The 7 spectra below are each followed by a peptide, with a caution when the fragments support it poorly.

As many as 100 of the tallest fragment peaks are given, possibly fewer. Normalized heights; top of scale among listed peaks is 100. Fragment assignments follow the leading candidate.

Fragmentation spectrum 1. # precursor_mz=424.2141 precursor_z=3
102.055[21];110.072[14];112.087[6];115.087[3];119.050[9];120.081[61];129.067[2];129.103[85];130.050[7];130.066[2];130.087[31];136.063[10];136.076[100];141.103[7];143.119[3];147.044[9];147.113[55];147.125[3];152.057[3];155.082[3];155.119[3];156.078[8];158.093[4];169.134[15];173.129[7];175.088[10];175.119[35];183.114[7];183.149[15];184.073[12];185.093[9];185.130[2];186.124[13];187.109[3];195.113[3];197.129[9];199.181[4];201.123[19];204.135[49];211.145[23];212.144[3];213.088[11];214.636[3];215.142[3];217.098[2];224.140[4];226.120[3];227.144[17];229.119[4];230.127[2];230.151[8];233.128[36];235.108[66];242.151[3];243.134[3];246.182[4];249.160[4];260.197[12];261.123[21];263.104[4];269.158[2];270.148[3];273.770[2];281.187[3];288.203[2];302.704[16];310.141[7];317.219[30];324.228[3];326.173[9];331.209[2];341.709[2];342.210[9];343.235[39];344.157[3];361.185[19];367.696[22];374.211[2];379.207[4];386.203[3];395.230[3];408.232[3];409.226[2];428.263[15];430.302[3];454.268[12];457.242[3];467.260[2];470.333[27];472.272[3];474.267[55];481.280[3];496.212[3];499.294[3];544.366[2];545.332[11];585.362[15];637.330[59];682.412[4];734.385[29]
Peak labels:
- imm. E, 102.055
- y1-H2O+, 129.103
- y1-NH3+, 130.087
- y1+, 147.113
- y2-H2O+, 186.124
- y2-NH3+, 187.109
- y2+, 204.135
- b2+, 230.151
- y3+, 317.219
- b4-H3PO4+, 386.203
- y4+, 430.302
- b5-H3PO4+, 499.294
- y5+, 545.332
Candidate: TKSS[+79.9663]LEDILGK
Estimated probability: 0.50
Other possibilities: TKS[+79.9663]SLEDILGK, 0.40
Precursor neutral mass: 1269.620 Da

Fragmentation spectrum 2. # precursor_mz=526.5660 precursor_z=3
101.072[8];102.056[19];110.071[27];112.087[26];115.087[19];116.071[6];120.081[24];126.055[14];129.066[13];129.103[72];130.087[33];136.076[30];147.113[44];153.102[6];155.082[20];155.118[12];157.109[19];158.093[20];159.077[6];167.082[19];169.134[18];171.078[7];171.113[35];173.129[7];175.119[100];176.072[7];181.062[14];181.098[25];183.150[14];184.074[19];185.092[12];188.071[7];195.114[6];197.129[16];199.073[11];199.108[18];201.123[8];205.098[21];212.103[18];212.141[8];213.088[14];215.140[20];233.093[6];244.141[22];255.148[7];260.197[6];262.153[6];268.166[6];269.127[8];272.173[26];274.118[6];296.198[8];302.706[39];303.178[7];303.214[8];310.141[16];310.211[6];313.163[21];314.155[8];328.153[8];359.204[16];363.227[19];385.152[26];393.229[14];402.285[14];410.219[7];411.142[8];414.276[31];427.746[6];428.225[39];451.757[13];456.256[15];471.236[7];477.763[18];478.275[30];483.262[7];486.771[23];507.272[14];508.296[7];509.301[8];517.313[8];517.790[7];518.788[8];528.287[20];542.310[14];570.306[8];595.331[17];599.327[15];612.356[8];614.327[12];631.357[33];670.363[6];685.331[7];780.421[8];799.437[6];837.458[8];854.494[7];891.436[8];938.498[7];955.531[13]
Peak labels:
- a1+, 102.056
- imm. R-NH3, 112.087
- imm. Y, 136.076
- y1-H2O+, 157.109
- y1-NH3+, 158.093
- y1+, 175.119
- b2-H2O+, 199.073
- y2+, 303.214
- y3+, 402.285
- y9-H3PO4++, 507.272
- y4+, 517.313
- y5-NH3+, 614.327
- y5+, 631.357
Candidate: ESSYES[+79.9663]ALNDVKR
Estimated probability: 0.30
Other possibilities: ES[+79.9663]SYESALNDVKR, 0.30; ESS[+79.9663]YESALNDVKR, 0.25; ESSY[+79.9663]ESALNDVKR, 0.10
Precursor neutral mass: 1576.676 Da

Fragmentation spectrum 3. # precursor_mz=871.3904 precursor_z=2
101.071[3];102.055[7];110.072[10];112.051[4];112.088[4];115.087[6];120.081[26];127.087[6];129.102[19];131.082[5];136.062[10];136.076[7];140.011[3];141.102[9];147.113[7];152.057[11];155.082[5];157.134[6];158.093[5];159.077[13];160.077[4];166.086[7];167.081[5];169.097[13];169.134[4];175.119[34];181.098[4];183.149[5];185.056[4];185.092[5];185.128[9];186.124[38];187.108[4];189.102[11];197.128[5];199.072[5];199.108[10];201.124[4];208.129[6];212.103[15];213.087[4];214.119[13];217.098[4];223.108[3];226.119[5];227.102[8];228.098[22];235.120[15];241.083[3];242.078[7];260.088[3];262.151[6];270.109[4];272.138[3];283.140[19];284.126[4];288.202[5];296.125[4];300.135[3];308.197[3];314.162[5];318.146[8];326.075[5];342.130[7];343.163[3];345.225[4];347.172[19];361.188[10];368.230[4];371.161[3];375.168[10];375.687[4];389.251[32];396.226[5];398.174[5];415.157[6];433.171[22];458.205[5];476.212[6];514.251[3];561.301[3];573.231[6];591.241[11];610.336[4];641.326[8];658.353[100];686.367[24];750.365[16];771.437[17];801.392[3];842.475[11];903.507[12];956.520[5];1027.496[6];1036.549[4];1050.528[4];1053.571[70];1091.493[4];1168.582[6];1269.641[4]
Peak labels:
- imm. R-NH3, 112.088
- imm. F, 120.081
- internal-PG-CO, 127.087
- a2+, 131.082
- internal-PG, 155.082
- internal-AL-CO, 157.134
- y1-NH3+, 158.093
- b2+, 159.077
- y1+, 175.119
- internal-DP-CO, 185.092
- internal-AL, 185.128
- internal-PN, 212.103
- internal-DP, 213.087
- b3-H3PO4+, 228.098
- internal-PGD, 270.109
- internal-PNA, 283.140
- y2+, 288.202
- b3+, 326.075
- b4-H3PO4+, 375.168
- y3+, 389.251
- internal-PNAL, 396.226
- b5-H3PO4+, 476.212
- y5+, 561.301
- b6-H3PO4+, 591.241
- y6-NH3+, 641.326
- y6+, 658.353
- y7+, 771.437
- y8+, 842.475
- y9+, 956.520
- y10-NH3+, 1036.549
- y10+, 1053.571
- y12+, 1269.641
Candidate: SAS[+79.9663]FTDPNALPGDTLR
Estimated probability: 0.95
Formula: C71H113N20O29P; Bonds covered: 12 of 15; Precursor neutral mass: 1740.766 Da

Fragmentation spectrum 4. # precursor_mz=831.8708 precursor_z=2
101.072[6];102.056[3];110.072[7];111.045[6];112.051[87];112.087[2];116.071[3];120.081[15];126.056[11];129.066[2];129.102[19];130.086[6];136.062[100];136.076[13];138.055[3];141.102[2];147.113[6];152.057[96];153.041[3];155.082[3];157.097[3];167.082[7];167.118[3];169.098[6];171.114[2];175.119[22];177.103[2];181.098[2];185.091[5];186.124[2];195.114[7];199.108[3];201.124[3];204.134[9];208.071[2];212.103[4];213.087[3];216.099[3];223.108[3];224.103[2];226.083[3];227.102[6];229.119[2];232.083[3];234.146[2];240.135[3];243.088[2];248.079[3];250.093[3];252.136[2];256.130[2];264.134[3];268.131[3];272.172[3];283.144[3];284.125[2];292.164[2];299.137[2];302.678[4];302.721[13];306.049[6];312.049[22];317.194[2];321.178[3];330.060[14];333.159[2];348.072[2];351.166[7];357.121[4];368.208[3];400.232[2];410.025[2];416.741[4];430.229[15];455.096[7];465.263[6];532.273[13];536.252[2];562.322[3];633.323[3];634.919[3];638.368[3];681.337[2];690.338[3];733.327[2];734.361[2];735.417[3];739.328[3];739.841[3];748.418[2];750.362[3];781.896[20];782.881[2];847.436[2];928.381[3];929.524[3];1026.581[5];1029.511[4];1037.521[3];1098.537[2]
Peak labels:
- imm. E, 102.056
- y1-H2O+, 129.102
- y1-NH3+, 130.086
- y1+, 147.113
- y2+, 234.146
- b4+, 283.144
- y3+, 321.178
- y5+, 532.273
- b7-H3PO4+, 536.252
- y6+, 633.323
- y14-H3PO4++, 690.338
- y14++, 739.328
- p-H3PO4++, 782.881
- y10+, 1029.511
- y11-H3PO4+, 1098.537
Candidate: GGAPPSS[+79.9663]PGELTPNSSK
Estimated probability: 0.75
Other possibilities: GGAPPS[+79.9663]SPGELTPNSSK, 0.15
Precursor neutral mass: 1661.727 Da

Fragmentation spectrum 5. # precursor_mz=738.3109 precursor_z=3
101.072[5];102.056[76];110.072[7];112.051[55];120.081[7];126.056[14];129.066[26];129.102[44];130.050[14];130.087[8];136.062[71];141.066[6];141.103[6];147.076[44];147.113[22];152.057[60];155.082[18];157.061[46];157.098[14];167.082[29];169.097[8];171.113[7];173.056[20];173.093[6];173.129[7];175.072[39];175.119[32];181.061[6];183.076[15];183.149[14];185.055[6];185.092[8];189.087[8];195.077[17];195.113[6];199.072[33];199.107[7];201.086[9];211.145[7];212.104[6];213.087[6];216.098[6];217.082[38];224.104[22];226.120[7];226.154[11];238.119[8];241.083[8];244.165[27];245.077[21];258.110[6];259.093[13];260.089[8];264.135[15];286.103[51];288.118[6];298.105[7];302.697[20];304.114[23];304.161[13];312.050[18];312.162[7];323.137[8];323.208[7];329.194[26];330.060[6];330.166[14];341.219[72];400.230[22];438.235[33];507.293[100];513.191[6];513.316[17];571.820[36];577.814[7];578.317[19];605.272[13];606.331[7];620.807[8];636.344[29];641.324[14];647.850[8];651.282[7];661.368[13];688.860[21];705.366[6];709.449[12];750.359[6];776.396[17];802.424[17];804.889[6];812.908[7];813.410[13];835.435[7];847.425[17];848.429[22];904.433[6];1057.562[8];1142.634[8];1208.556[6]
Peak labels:
- imm. E, 102.056
- y1-H2O+, 129.102
- y1-NH3+, 130.087
- a2+, 147.076
- y1+, 147.113
- b2-H2O+, 157.061
- y3++, 171.113
- b2+, 175.072
- y2-H2O+, 226.154
- y2+, 244.165
- b3-H2O+, 286.103
- internal-SEA, 288.118
- b3+, 304.114
- y3-H2O+, 323.208
- y3+, 341.219
- y5-H3PO4+, 507.293
- y11-H3PO4++, 571.820
- y5+, 605.272
- y11++, 620.807
- internal-PPIGRD, 636.344
- y8-H3PO4+, 835.435
- y11-H3PO4+, 1142.634
Candidate: SSEADNTTS[+79.9663]PPIGRDPS[+79.9663]PPK
Estimated probability: 0.70
Other possibilities: SSEADNT[+79.9663]TSPPIGRDPS[+79.9663]PPK, 0.10; SSEADNTT[+79.9663]SPPIGRDPS[+79.9663]PPK, 0.10
Precursor neutral mass: 2211.911 Da

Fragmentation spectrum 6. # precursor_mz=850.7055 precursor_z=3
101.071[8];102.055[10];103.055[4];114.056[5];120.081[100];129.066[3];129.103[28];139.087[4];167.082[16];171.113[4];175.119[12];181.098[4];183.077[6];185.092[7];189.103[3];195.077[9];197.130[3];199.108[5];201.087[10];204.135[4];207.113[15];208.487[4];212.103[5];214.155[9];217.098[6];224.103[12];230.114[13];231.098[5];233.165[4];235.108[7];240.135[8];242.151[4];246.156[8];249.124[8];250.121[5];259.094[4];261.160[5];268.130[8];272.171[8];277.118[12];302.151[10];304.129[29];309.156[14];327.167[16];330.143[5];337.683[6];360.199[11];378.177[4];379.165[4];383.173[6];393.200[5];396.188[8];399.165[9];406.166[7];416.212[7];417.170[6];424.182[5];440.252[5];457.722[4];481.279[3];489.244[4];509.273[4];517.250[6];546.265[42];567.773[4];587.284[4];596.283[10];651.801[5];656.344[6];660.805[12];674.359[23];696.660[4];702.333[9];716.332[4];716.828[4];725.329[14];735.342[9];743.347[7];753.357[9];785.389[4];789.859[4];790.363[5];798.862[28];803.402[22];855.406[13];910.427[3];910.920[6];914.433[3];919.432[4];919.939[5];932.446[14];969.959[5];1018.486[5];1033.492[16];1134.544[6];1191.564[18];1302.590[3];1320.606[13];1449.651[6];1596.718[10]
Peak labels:
- imm. Q, 101.071
- imm. E, 102.055
- b1+, 114.056
- imm. F, 120.081
- internal-PT-CO, 171.113
- y1+, 175.119
- internal-PT-H2O, 181.098
- b2-H2O+, 183.077
- internal-PT, 199.108
- b2+, 201.087
- internal-SF-CO, 207.113
- internal-TQ-H2O, 212.103
- internal-QI-CO, 214.155
- internal-SF-H2O, 217.098
- internal-TQ, 230.114
- internal-TE, 231.098
- internal-IF-CO, 233.165
- internal-SF, 235.108
- internal-QI, 242.151
- y2+, 246.156
- internal-FE-CO, 249.124
- internal-EE, 259.094
- internal-IF, 261.160
- internal-FE, 277.118
- internal-PTQ-H2O, 309.156
- internal-PTQ, 327.167
- b3-H2O+, 330.143
- y6++, 337.683
- y3+, 360.199
- y7-H2O++, 393.200
- internal-PTQI, 440.252
- y8-H2O++, 457.722
- y4+, 489.244
- y9++, 517.250
- y5+, 546.265
- y10++, 567.773
- y11-H2O++, 587.284
- y11++, 596.283
- y12-H2O++, 651.801
- y6-H2O+, 656.344
- y12++, 660.805
- y6+, 674.359
- y13++, 725.329
- y7-H2O+, 785.389
- y14-H2O++, 789.859
- y14-H2O++ iso1, 790.363
- y14++, 798.862
- y7+, 803.402
- y15++, 855.406
- y16-H2O++, 910.427
- y16-NH3++, 910.920
- y8-H2O+, 914.433
- y16++, 919.432
- y16++ iso1, 919.939
- y8+, 932.446
- y17++, 969.959
- y18++, 1018.486
- y9+, 1033.492
- y10+, 1134.544
- y11+, 1191.564
- y12-H2O+, 1302.590
- y12+, 1320.606
- y13+, 1449.651
- y14+, 1596.718
Candidate: [+42.0106]-ASFS[+79.9663]PTQIFEEGTTEEKGENAR
Estimated probability: 0.90
Other possibilities: [+42.0106]-AS[+79.9663]FSPTQIFEEGTTEEKGENAR, 0.10
Formula: C105H161N28O44P; Bonds covered: 20 of 21; Precursor neutral mass: 2549.095 Da

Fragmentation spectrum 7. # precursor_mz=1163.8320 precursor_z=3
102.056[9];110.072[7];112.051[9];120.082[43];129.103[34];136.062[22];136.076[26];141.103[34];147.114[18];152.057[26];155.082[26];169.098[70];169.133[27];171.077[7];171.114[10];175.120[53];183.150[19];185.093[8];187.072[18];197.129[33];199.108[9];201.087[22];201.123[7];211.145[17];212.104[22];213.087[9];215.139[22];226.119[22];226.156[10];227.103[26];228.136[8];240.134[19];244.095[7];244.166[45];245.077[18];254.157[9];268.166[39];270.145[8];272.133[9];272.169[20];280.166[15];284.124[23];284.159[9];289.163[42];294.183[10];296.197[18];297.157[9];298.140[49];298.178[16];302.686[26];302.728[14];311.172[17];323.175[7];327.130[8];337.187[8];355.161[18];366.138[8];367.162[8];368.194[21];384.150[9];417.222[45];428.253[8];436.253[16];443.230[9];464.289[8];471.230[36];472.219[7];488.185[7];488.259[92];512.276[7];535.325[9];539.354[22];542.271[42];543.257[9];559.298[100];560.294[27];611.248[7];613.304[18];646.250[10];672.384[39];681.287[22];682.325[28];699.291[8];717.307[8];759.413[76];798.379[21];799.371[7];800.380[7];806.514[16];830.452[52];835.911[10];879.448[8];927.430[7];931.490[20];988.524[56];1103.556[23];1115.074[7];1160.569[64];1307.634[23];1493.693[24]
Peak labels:
- imm. E, 102.056
- imm. F, 120.082
- y1+, 175.120
- b3-H2O+, 244.095
- y2-NH3+, 272.133
- internal-GPE, 284.124
- y2+, 289.163
- internal-PEA, 298.140
- internal-GPEA, 355.161
- y3+, 417.222
- y4-NH3+, 471.230
- y4+, 488.259
- y5-NH3+, 542.271
- y5+, 559.298
- y6+, 672.384
- b8-H2O+, 699.291
- b8+, 717.307
- y7+, 759.413
- y8+, 830.452
- b10+, 927.430
- y9+, 931.490
- y10+, 988.524
- y11+, 1103.556
- y12+, 1160.569
- y13+, 1307.634
- y15+, 1493.693
Candidate: SSSTGPEAPLT[+79.9663]EAEDEDSIGEFGDGTASLAAQNR
Estimated probability: 0.45
Other possibilities: SSSTGPEAPLTEAEDEDS[+79.9663]IGEFGDGTASLAAQNR, 0.30; S[+79.9663]SSTGPEAPLTEAEDEDSIGEFGDGTASLAAQNR, 0.05
Precursor neutral mass: 3488.474 Da

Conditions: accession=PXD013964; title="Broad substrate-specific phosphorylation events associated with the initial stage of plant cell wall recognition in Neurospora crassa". Origin (species): Neurospora crassa. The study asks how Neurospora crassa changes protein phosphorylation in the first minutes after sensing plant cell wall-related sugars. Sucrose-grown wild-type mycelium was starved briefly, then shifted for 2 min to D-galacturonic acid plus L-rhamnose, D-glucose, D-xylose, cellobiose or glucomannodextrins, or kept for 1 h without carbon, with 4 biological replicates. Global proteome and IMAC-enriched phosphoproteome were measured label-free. Proteins were subjected to digestion with trypsin. Instrument | Q Exactive.